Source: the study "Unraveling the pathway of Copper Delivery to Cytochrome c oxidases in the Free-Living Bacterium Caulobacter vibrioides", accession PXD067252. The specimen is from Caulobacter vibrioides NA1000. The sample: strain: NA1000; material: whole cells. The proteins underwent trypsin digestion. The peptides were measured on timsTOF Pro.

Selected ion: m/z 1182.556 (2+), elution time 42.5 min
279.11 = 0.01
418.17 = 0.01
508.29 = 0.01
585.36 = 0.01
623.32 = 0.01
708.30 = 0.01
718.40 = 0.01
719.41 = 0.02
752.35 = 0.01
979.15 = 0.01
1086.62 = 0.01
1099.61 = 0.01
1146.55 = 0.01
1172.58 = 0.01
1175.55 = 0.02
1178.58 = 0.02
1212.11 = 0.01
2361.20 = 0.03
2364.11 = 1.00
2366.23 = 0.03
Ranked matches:
1. HGLTVDEVNAAC[+57.0215]SYEPWFLR (tentative)
Annotation: {"2364.11": "precursor", "623.32": "b6", "508.29": "b5", "718.40": "y5", "752.35": "b7"}